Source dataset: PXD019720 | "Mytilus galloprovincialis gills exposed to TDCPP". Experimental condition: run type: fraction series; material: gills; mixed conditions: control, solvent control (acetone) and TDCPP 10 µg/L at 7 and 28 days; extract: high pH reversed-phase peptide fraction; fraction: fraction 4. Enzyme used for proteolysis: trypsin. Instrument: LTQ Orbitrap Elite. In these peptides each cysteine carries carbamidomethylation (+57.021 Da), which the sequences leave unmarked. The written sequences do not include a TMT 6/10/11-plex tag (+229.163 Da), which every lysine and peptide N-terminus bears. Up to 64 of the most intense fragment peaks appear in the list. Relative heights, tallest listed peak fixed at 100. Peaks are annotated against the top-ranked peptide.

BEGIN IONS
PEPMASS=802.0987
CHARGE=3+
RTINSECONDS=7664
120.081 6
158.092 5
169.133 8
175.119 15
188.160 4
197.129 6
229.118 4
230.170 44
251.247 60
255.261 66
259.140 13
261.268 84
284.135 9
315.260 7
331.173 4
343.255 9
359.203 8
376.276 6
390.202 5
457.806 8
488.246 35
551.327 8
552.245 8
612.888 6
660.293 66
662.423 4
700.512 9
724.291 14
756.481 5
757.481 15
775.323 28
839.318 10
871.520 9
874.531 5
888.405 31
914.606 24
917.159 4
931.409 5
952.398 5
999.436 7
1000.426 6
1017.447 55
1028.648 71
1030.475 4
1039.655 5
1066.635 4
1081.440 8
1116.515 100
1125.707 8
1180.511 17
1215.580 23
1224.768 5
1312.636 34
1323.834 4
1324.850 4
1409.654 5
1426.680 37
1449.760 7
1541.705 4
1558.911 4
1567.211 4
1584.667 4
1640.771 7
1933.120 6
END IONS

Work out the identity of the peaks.
y1 = 175.119; y4 = 552.245; y6 = 724.291; y7 = 839.318; y8 = 952.398; y9 = 1081.440; y10 = 1180.511; b1 = 343.255; b2 = 700.512; b4 = 914.606; b4^2 = 457.806; b5 = 1028.648; b6 = 1125.707; b7 = 1224.768; b7^2 = 612.888; b8 = 1323.834; b8^2 = 662.423; y1-NH3 = 158.092; y2-NH3 = 259.140; y3-CH4SO = 359.203; y4-CH4SO = 488.246; y6-CH4SO = 660.293; y7-CH4SO = 775.323; y8-CH4SO = 888.405; y9-CH4SO = 1017.447; y10-CH4SO = 1116.515; y11-CH4SO = 1215.580; y12-CH4SO = 1312.636; y13-CH4SO = 1426.680; y14-CH4SO = 1541.705; y15-CH4SO = 1640.771; a1 = 315.260; whole tag = 230.170

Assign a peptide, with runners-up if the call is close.
IKVDNPVVELDGDEM[Oxidation]TR
Reliability: 0.99
Other candidates: n/a

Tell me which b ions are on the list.
b1, b2, b4, b5, b6, b7 and b8.

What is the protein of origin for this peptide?
Isocitrate dehydrogenase [NADP] (I1VYX6), residues 42 to 58 (other genes whose proteins hold it: 2).

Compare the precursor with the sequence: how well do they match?
The m/z should be 802.0980 in theory, so the error is +0.9 ppm.